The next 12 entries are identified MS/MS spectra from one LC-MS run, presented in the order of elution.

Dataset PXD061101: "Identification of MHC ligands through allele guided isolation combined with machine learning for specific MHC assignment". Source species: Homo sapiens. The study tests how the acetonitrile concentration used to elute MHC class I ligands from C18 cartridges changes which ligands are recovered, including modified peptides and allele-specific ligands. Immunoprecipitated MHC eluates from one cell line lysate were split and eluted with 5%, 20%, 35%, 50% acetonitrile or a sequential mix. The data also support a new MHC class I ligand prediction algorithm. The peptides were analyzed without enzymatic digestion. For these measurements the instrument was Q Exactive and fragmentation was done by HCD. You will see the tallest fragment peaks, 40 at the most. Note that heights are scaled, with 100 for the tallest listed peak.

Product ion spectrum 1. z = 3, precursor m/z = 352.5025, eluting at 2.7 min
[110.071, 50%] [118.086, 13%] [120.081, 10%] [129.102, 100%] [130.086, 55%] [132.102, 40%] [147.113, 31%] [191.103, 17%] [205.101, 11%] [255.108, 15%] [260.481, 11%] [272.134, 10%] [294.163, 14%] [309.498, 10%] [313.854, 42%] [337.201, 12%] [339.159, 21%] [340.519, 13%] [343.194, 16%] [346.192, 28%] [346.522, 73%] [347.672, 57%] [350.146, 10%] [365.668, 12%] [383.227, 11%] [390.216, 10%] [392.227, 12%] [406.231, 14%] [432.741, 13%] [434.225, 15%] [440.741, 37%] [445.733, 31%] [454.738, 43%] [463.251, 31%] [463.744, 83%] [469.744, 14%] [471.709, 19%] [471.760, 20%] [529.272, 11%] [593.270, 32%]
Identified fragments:
ion	m/z
y3^2+	205.101
y5	593.270
y6^2+	365.668
y8^2+	471.709
b8^2+	445.733
y5-CH4SO	529.272
immonium H	110.071
Putative peptide: LPDHPSRSM[Oxidation] [90%]
Error: -0.9 ppm
Taxon: Homo sapiens
Order not fixed by the main ion series: P2-D3, P5-S6, R7-S8

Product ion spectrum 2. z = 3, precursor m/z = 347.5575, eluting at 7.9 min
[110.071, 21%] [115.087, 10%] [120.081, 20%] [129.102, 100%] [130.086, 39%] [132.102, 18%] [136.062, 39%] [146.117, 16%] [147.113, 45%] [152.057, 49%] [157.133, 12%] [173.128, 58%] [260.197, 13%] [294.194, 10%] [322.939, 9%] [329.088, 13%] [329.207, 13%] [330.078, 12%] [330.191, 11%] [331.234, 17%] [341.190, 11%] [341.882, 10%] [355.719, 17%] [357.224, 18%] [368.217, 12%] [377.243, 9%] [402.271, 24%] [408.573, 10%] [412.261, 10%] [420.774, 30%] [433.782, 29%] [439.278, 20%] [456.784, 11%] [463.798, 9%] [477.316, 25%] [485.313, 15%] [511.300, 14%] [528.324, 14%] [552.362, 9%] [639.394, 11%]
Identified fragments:
ion	m/z
y1	147.113
y2	260.197
y3	331.234
y4	402.271
y6^2+	294.194
y8^2+	420.774
y9^2+	477.316
b3	357.224
b5	511.300
b6	639.394
b7^2+	355.719
y1-H2O	129.102
y1-NH3	130.086
y8-NH3^2+	412.261
a2	173.128
parent-NH3^3+	341.882
int RPGK	439.278
Putative peptide: SLRPGKAALK [99%]
Error: +0.4 ppm
Taxon: Homo sapiens
Order not fixed by the main ion series: none

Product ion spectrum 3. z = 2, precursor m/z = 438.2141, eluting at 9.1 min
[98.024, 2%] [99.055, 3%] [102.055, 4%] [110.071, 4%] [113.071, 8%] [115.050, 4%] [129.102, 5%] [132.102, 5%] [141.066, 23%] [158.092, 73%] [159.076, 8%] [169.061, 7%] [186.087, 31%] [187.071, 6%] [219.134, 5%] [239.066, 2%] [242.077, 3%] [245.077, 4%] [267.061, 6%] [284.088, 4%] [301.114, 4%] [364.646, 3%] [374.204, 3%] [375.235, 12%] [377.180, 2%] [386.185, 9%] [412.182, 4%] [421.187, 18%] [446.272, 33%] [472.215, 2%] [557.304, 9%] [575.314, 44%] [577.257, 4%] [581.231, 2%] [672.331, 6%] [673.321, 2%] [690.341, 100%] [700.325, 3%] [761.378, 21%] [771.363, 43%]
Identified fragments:
ion	m/z
y1	132.102
y2	219.134
y3	375.235
y4	446.272
y5	575.314
y6	690.341
y7	761.378
b2	186.087
b3	301.114
y5-H2O	557.304
y6-H2O	672.331
y6-NH3	673.321
b2-NH3	169.061
b3-NH3	284.088
a2	158.092
int AD-CO	159.076
int AD	187.071
int DE	245.077
int DEAR	472.215
immonium E	102.055
Putative peptide: NADEARSL [95%]
Error: -0.9 ppm
Order not fixed by the main ion series: none

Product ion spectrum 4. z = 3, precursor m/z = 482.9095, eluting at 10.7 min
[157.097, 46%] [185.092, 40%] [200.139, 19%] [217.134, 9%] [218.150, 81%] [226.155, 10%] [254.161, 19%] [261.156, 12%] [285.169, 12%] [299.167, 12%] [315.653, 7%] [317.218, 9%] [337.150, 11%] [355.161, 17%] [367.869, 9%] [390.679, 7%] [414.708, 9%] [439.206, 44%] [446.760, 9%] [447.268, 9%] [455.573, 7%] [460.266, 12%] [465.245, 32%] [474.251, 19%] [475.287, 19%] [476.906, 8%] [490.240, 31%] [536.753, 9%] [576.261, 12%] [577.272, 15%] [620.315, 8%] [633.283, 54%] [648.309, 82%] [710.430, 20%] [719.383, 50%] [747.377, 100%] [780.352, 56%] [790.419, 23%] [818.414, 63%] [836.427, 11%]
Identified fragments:
ion	m/z
b4	460.266
b5^2+	299.167
b8^2+	414.708
b10^2+	536.753
b11-H2O^2+	577.272
parent-H2O^3+	476.906
Putative peptide: RVFGHSSGPM[Oxidation]VEK [90%]
Error: -1.3 ppm
Taxon: Homo sapiens
Order not fixed by the main ion series: R1-G4, S6-G8, P9-M10, V11-K13
Probable second peptide in the scan: RAFDSAVAK, charge 2, m/z 482.76; its peaks: y2 218.150, y3 317.218, y5 475.287, b4 490.240, b6 648.309, b7 747.377, b8 818.414

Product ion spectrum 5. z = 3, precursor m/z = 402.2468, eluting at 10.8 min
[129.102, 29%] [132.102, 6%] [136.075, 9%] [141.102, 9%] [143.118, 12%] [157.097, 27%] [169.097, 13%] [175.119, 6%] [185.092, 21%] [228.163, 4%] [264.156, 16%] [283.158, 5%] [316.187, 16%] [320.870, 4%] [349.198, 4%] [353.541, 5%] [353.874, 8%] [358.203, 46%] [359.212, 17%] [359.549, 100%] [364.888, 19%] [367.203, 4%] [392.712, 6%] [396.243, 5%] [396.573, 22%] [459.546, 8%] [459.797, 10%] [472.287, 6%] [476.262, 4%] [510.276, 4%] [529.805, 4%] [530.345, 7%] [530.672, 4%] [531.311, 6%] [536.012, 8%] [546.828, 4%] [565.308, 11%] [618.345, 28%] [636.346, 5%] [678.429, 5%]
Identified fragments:
ion	m/z
y5	678.429
b4^2+	264.156
b8^2+	529.805
y1-H2O	129.102
b4-NH3	510.276
parent-H2O^3+	396.243
parent-NH3^3+	396.573
immonium Y	136.075
Putative peptide: RVRDYLVRK [90%]
Error: -1.2 ppm
Taxon: Homo sapiens
Order not fixed by the main ion series: R1-D4, Y5-R8

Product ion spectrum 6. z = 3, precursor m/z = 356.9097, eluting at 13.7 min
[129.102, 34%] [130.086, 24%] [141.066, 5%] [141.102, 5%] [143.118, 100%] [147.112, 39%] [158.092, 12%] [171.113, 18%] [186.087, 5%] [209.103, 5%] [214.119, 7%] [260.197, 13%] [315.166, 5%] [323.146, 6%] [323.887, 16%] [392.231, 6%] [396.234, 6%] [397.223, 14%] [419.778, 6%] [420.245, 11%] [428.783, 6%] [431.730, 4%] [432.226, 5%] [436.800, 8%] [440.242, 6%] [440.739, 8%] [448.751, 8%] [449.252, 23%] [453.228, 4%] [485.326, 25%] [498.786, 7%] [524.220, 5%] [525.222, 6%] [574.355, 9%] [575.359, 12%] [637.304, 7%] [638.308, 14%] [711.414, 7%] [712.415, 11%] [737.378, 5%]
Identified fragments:
ion	m/z
y2	260.197
y8^2+	436.800
y9^2+	485.326
y9^3+	323.887
Putative peptide: VPAKAKLTKL [85%] / anything else [15%]
Error: +0.6 ppm
Taxon: Homo sapiens
Order not fixed by the main ion series: A3-T8, K9-L10

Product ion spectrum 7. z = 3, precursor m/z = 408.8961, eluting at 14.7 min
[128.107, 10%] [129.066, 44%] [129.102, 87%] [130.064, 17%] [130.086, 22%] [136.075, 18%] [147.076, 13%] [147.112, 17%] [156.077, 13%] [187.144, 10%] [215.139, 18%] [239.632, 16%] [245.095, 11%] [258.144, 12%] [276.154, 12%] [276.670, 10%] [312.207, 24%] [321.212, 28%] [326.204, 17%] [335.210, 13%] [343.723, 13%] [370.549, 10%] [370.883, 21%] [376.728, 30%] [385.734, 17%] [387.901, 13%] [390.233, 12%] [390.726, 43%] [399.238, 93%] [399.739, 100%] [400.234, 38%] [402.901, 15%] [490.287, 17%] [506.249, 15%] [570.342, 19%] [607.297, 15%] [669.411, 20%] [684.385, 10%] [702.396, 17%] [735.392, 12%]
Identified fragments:
ion	m/z
y1	147.112
y2	276.154
y4	490.287
b3	506.249
b4	607.297
b5	735.392
y1-H2O	129.102
y1-NH3	130.086
y2-H2O	258.144
y6-NH3	702.396
immonium Y	136.075
Putative peptide: RYWTKTIEK [99%]
Error: +0.2 ppm
Taxon: Homo sapiens
Order not fixed by the main ion series: R1-W3, T6-I7

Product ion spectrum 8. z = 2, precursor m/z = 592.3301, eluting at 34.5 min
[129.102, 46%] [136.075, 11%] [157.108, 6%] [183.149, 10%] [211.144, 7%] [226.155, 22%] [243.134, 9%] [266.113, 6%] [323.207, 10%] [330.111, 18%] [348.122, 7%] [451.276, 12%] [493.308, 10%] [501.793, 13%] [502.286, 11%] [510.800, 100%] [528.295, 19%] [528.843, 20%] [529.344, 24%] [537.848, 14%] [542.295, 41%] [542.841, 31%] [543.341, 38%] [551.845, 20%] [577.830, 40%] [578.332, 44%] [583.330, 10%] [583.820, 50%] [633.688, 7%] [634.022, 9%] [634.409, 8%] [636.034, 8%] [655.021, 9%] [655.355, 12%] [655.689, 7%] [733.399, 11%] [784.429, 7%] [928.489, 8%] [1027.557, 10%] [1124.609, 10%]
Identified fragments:
ion	m/z
y7	928.489
y8	1027.557
b6	733.399
b8^2+	501.793
parent-H2O^2+	583.330
parent-NH3^2+	583.820
immonium Y	136.075
Putative peptide: RVVSYQIRY [90%]
Error: -4.5 ppm
Taxon: Homo sapiens
Order not fixed by the main ion series: V3-Q6, I7-R8

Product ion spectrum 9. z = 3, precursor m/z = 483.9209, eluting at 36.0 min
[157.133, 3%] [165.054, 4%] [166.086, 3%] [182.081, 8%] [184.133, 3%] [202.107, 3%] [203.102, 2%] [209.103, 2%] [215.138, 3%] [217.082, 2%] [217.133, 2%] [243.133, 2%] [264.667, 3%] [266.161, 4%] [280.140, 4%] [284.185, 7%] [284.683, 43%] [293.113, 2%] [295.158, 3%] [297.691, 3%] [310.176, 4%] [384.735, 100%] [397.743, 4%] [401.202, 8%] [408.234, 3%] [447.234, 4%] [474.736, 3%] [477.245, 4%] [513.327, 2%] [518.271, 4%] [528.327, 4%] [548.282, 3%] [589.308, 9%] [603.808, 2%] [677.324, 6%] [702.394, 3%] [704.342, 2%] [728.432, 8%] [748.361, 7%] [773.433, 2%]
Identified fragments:
ion	m/z
y1	182.081
y2	310.176
y3	447.234
y4	518.271
y5	589.308
y5^2+	295.158
y6	702.394
y7	773.433
b4	477.245
b5	548.282
b6	677.324
b7	748.361
Putative peptide: KSNFAEALAAHKY [99%]
Error: -0.2 ppm
Taxon: Homo sapiens
Order not fixed by the main ion series: K1-F4

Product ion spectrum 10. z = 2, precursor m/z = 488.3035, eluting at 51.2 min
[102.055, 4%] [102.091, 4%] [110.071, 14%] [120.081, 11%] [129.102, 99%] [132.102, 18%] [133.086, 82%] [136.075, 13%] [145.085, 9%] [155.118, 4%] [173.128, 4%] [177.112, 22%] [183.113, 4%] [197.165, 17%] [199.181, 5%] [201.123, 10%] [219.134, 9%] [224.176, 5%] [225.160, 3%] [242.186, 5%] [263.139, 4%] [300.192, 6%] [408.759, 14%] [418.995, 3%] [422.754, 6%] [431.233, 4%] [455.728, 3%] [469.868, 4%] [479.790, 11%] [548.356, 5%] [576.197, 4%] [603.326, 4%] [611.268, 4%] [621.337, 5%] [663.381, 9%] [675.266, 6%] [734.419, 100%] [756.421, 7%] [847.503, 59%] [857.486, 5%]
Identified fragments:
ion	m/z
y1	132.102
y4	548.356
y5	663.381
y6	734.419
y7	847.503
b2	242.186
b7^2+	422.754
b2-H2O	224.176
b2-NH3	225.160
parent-NH3^2+	479.790
immonium F	120.081
Putative peptide: KIADRFLL [99%]
Error: +1.2 ppm
Taxon: Homo sapiens
Order not fixed by the main ion series: R5-L7

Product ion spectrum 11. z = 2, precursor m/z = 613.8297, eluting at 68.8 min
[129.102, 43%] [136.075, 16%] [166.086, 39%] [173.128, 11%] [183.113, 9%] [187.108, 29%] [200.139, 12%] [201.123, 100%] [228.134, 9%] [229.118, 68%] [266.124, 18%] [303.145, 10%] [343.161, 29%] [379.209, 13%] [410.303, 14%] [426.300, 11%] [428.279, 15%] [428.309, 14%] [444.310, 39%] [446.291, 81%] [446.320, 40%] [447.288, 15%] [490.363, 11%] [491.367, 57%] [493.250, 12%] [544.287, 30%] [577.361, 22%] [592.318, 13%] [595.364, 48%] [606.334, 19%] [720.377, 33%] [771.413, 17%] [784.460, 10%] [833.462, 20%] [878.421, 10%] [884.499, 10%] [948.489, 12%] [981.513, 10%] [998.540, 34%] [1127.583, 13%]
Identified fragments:
ion	m/z
y1	166.086
y4	544.287
y6	771.413
y7	884.499
y8	998.540
y9	1127.583
b2	229.118
b3	343.161
b8	948.489
y8-NH3	981.513
a2	201.123
int IHQ	379.209
int NIHQ	493.250
Putative peptide: VENLNIHQIF [99%]
Error: -0.5 ppm
Taxon: Homo sapiens
Order not fixed by the main ion series: N5-I6, H7-Q8

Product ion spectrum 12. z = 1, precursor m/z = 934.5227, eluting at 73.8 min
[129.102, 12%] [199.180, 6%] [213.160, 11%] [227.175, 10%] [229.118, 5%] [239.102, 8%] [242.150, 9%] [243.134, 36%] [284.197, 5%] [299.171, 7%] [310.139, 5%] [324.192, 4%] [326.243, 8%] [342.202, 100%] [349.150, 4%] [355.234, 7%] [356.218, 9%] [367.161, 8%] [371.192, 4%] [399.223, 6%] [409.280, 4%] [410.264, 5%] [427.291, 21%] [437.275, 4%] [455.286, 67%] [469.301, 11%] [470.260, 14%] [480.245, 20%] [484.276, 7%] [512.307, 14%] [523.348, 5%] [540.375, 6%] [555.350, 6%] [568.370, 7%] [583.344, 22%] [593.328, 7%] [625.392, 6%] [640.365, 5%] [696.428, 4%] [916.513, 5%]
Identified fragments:
ion	m/z
y2	239.102
y3	310.139
y4	367.161
y5	480.245
y6	593.328
b2	243.134
b3	342.202
b4	455.286
b5	568.370
b6	625.392
b7	696.428
y4-H2O	349.150
b4-H2O	437.275
a4	427.291
a5	540.375
parent-H2O	916.513
int LI-CO	199.180
int VL	213.160
int LI	227.175
int EV	229.118
int IGA	242.150
int LIG	284.197
int IGAG	299.171
int VLI	326.243
int LIGA	355.234
Putative peptide: IEVLIGAGY [99%]
Error: -1.8 ppm
Taxon: Homo sapiens
Order not fixed by the main ion series: I1-E2, G8-Y9